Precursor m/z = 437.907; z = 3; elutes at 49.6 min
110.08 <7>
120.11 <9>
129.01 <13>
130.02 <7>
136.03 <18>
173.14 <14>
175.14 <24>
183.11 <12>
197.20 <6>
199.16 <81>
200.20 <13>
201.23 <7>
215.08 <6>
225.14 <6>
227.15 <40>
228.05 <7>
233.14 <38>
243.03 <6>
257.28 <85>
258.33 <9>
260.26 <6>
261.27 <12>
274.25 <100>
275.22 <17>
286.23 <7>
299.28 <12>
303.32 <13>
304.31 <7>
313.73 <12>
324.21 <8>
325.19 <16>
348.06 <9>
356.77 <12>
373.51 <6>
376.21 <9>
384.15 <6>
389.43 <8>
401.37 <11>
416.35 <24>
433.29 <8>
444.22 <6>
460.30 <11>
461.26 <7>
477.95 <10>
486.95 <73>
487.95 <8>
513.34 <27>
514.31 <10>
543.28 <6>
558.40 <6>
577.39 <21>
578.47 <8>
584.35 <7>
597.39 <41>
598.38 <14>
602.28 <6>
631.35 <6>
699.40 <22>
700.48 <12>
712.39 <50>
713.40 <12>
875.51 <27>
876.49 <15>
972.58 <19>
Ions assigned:
175.14: y1
274.25: y2
460.30: y4
597.39: y5
299.28: y5++
712.39: y6
356.77: y6++
875.51: y7
972.58: y8
486.95: y8++
325.19: y8+++
543.28: y9++
227.15: b2
477.95: y8-H2O++
199.16: a2
110.08: Imm-H
136.03: Imm-Y
598.38: y5 13C
713.40: y6 13C
876.49: y7 13C
Suggested sequence: LLIPYDHADVR (0.99)
Mods: none
Calculated monoisotopic mass: 1310.6983 Da
Intensity explained: 52%
Backbone bonds with an ion: 8 of 10
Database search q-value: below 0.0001
Taxon: Toxoplasma gondii
Stretches of unproven order: A8-D9

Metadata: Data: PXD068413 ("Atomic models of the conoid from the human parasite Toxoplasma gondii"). The biological source of the sample is Toxoplasma gondii. The digest was prepared with trypsin. Which instrument? Orbitrap Eclipse. The fragment scans are low resolution (about ±0.5 m/z).